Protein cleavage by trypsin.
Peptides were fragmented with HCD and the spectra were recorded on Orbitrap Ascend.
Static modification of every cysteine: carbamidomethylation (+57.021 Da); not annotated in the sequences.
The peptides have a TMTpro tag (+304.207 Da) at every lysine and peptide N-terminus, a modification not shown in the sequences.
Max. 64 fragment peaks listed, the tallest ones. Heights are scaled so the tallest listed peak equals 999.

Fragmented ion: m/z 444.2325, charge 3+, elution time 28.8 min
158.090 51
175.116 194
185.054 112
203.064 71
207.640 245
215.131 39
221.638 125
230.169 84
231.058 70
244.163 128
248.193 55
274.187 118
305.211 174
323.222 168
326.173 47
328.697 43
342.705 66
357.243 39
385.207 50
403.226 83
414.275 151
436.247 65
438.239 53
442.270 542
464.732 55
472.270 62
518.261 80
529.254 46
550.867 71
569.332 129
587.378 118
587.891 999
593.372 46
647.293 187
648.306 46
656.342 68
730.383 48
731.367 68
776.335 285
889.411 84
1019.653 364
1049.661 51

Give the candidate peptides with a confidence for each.
HIEEDEVR, very high

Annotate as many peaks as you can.
175.116 (y(1)), 274.187 (y(2)), 403.226 (y(3)), 518.261 (y(4)), 647.293 (y(5)), 776.335 (y(6)), 889.411 (y(7)), 442.270 (b(1)), 221.638 (b(1)++), 342.705 (b(3)++), 464.732 (b(5)++), 529.254 (b(6)++), 158.090 (y(1)-NH3), 414.275 (a(1)), 305.211 (tag ion)

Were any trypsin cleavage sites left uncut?
None were missed.

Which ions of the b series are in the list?
b1, b3, b5 and b6.

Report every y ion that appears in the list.
y1, y2, y3, y4, y5, y6 and y7.

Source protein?
Syntaxin-3 (STX3, Q13277, Homo sapiens), residues 101 to 108.